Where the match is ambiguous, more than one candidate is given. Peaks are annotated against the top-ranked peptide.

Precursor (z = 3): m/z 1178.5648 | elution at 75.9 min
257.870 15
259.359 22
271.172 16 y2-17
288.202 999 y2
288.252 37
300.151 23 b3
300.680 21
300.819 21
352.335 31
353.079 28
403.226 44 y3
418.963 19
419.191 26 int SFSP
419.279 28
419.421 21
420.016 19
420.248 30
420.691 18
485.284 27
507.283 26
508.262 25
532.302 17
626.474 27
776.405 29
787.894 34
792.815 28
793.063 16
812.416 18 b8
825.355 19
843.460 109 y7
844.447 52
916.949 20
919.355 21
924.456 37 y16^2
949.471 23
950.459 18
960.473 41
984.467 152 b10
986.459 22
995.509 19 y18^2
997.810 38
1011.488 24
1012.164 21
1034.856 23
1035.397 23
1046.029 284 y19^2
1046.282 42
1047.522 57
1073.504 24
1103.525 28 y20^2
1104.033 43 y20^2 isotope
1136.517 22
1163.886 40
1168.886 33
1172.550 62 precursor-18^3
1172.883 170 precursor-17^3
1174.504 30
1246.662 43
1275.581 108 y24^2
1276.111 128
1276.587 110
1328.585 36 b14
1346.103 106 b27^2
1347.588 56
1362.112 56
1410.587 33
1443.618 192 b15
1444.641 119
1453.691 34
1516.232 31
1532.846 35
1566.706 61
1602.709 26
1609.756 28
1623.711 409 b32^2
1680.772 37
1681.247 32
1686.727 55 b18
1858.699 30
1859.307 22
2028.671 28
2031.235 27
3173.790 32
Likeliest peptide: [Acetyl]-SVAGGEIRGDTGGEDTAAPGRFSFSPEPTLEDIR, 90%
Molecular formula: C150H233N43O56
Share of listed intensity explained: 58%
Bonds covered: 10 of 33
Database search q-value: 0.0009
Protein match: dCTP pyrophosphatase 1 (DCTPP1, Q9H773)
Taxon: Homo sapiens
Precursor neutral mass: 3532.673 Da

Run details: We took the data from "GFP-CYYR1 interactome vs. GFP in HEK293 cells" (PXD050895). Species: Homo sapiens. Sample conditions: strain: HEK293; material: cell lysate; extract: GFP-Trap affinity pull-down. Cleaved with trypsin. These are HCD spectra acquired on Q Exactive HF-X.